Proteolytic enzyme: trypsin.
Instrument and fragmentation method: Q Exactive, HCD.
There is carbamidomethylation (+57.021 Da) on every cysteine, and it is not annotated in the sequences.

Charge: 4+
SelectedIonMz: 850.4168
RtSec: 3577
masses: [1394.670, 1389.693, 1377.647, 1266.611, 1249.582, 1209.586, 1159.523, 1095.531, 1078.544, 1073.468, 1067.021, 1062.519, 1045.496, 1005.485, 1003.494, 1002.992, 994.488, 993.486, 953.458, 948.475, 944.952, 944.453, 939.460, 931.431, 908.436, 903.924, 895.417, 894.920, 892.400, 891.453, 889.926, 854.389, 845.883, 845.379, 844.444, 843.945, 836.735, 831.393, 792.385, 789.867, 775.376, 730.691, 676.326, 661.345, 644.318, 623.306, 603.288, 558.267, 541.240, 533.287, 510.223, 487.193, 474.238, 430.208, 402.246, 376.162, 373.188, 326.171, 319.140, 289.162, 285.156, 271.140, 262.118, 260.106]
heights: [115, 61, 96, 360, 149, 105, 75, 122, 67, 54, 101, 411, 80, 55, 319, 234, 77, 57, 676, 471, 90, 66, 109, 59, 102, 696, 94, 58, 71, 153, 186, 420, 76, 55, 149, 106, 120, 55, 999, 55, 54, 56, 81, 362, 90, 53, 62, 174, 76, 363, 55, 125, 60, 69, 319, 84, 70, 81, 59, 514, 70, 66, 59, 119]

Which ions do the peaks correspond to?
260.106 internal MQ; 262.118 internal FN; 271.140 internal NGV; 285.156 internal VQG; 289.162 y3; 319.140 internal GFN; 373.188 internal QML; 376.162 internal GFNG; 402.246 y4; 430.208 internal QMLG; 533.287 y5; 541.240 b4-NH3; 558.267 b4; 644.318 y6-NH3; 661.345 y6; 730.691 b19^3; 789.867 b13^2; 792.385 y7; 836.735 b22^3; 845.379 b14-H2O^2; 845.883 b14-NH3^2; 854.389 b14^2; 891.453 y8; 894.920 b15-H2O^2; 895.417 b15-NH3^2; 903.924 b15^2; 944.453 b16-H2O^2; 944.952 b16-NH3^2; 948.475 y9; 953.458 b16^2; 994.488 b17-NH3^2; 1002.992 b17^2; 1003.494 y19-NH3^2; 1045.496 y10-NH3; 1062.519 y10; 1067.021 b18^2; 1073.468 b9; 1095.531 b19^2; 1209.586 y11; 1249.582 y12-NH3; 1266.611 y12; 1377.647 y13-NH3; 1394.670 y13

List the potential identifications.
KWQDQSGQDRFTTEVVVQGFNGVMQMLGGR (prob. 99%)
Likely also present: AM[Oxidation]AALLSGETPLLSTGLGEVLEM[Oxidation]SK, 3+, precursor 850.77. Ions: 474.238 b5; 510.223 y4; 623.306 y5; 908.436 y8; 1078.544 y10